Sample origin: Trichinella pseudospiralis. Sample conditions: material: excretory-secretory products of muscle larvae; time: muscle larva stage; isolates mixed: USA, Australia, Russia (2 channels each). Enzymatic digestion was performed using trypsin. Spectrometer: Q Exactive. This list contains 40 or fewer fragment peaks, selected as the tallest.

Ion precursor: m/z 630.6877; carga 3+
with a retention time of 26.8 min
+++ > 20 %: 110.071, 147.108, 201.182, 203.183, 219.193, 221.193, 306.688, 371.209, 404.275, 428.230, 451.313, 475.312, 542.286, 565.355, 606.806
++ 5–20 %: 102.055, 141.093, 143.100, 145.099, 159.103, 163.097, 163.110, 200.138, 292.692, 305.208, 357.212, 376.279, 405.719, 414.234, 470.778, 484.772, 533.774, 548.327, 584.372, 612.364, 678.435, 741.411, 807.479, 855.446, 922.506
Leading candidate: [iTRAQ8plex]-VAHENIDEINK[iTRAQ8plex]
How sure: 0.99
Other contenders: none in contention
Molecular formula: C68[13C]14H136N22[15N]2O26
Intensity explained: 71%
Cleavages seen: 10 of 10
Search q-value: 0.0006
Order not fixed by the main ion series: none
Peak labels:
imm(E) 102.055
imm(H) 110.071
whole tag 305.208
b3 2+ 306.688
b4 2+ 371.209
a1 376.279
b1 404.275
b5 2+ 428.230
y1 451.313
b2 475.312
b6 2+ 484.772
b7-NH3 2+ 533.774
b7 2+ 542.286
y2-NH3 548.327
y2 565.355
a3 584.372
b8 2+ 606.806
b3 612.364
y3 678.435
b4 741.411
y4 807.479
b5 855.446
y5 922.506